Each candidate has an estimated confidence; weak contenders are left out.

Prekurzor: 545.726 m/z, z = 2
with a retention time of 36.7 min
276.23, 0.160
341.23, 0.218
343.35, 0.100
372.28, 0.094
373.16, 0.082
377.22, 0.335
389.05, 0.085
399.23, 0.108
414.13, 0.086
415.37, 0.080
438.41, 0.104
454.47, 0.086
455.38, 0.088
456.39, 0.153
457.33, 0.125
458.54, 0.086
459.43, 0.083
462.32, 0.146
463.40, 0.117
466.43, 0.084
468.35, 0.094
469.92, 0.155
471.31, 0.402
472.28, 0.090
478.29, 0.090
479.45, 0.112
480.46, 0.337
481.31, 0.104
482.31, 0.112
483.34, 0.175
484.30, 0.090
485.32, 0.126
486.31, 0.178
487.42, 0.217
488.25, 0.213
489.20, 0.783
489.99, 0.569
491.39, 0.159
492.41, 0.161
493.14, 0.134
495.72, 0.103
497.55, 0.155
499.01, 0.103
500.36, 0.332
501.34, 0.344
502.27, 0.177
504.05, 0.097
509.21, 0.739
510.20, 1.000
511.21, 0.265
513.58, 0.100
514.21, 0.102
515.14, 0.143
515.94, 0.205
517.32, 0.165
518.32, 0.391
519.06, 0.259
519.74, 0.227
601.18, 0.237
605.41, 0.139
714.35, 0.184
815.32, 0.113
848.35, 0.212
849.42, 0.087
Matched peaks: 276.23 (y2), 377.22 (y3), 486.31 (b3), 489.20 (y7(2+)), 601.18 (b4), 605.41 (y5), 714.35 (b5), 815.32 (b6), 848.35 (y6), 849.42 (y6 isotope)
Candidates, best first:
- (ac)-AEY(ph)DLTTR (prob. 99%)
PTMs: acetylation on the N-terminus and phosphorylation on Y3; Monoisotopic mass: 1089.4380 Da; Organism: Homo sapiens

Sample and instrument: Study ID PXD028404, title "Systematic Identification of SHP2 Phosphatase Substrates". Species: Homo sapiens. The study identifies direct substrates of the tyrosine phosphatase SHP2 (PTPN11) by combining three phosphoproteomic experiments in SHP2-knockout HEK293 cells re-expressing wild-type or substrate-trapping (C459S/D425A) SHP2 after EGF stimulation. The experiments are pull-down of the trapping mutant complex, global phosphotyrosine profiling, and an in vitro dephosphorylation assay of vanadate-released trapped substrates. DOK1 pull-downs were used for validation. Sample details: strain: HEK293 SHP2 knockout; material: cells; genotype: wild-type SHP2; treatment: EGF; extract: global, PT66 phosphotyrosine antibody and PolyMAC enrichment. The proteins had been digested by trypsin. The spectra come from LTQ Orbitrap Velos, and fragmentation was by CID. Fragment tolerance: 0.5 m/z.